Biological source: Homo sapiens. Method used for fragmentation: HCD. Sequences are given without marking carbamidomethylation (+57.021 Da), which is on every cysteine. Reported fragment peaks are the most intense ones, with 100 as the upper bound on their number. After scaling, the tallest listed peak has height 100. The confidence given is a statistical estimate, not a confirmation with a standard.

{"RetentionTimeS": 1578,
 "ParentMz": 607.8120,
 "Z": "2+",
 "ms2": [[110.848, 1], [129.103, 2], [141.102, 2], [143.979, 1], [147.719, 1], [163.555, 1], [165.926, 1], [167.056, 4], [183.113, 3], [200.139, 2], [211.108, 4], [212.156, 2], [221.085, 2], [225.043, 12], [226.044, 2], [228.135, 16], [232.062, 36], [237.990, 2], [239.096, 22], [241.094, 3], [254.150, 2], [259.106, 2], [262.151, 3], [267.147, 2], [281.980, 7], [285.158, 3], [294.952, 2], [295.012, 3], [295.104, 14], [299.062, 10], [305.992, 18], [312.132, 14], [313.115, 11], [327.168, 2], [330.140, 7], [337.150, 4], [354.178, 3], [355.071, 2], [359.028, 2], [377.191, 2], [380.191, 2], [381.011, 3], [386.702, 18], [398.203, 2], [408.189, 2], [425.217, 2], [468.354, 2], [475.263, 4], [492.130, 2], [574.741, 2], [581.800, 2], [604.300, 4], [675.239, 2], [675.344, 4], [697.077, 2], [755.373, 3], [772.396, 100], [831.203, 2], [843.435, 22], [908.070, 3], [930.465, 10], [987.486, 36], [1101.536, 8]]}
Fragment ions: 262.151: y2+, 475.263: y4+, 604.300: y5+, 675.344: y6+, 772.396: y7+, 386.702: y7++, 843.435: y8+, 930.465: y9+, 987.486: y10+, 1101.536: y11+, 228.135: b2+, 285.158: b3+, 755.373: y7-NH3+, 211.108: b2-NH3+, 267.147: b3-H2O+, 354.178: b4-H2O+, 425.217: b5-H2O+, 200.139: a2+, 241.094: int NGS-H2O, 259.106: int NGS, 327.168: int SAPA, 330.140: int NGSA
Best hit: INGSAPAEVNSR, probability 99%
Mods: none
Chemical formula: C49H83N17O19
Calculated mass: 1213.6051 Da
Share of listed intensity explained: 55%
Taxon: Homo sapiens